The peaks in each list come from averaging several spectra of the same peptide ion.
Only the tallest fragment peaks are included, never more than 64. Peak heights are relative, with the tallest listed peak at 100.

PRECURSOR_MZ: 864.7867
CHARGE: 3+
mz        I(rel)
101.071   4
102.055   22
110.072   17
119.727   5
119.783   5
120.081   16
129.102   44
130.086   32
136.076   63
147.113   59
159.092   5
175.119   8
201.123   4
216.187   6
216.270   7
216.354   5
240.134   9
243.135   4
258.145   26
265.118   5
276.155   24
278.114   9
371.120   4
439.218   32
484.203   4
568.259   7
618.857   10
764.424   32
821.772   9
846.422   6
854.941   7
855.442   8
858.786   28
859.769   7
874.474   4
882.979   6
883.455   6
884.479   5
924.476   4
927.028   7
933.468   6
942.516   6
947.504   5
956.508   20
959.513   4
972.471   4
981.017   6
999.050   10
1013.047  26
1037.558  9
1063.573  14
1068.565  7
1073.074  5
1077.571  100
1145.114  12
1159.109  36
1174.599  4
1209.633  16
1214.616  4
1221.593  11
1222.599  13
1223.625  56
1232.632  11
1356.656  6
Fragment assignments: 147.113 = y1 +K; 276.155 = y2 +E; 439.218 = y3 +Y; 568.259 = y4 +E; 972.471 = y8; 1356.656 = y11 +PTW; 854.941 = y14++ +PVR; 764.424 = y19+++; 821.772 = y21+++ +GD; 884.479 = b8; 618.857 = b11++ +PVR; 882.979 = b16++; 956.508 = b17++ +F; 1013.047 = b18++ +L; 1077.571 = b19++ +E; 1159.109 = b20++ +Y; 1223.625 = b21++ +E; 129.102 = y1-H2O; 130.086 = y1-NH3; 258.145 = y2-H2O; 846.422 = y14-NH3++; 924.476 = y15-NH3++; 981.017 = y16-NH3++; 1037.558 = y17-NH3++; 371.120 = b4-H2O; 484.203 = b5-H2O; 1063.573 = b10-NH3; 874.474 = b16-NH3++; 947.504 = b17-H2O++; 1068.565 = b19-H2O++; 1214.616 = b21-H2O++; 102.055 = a1; 858.786 = precursor-H2O+++; 201.123 = int SI; 243.135 = int LE; 120.081 = immonium F; 136.076 = immonium Y; 159.092 = immonium W; 855.442 = y14++ iso1
First choice: EGDSIILRPVRPTWGSFLEYEK 90%
Mods: none | Chemical formula: C119H182N30O35 | Intensity explained: 79%

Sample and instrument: Origin (species): Escherichia coli. For these spectra the fragmentation method was HCD.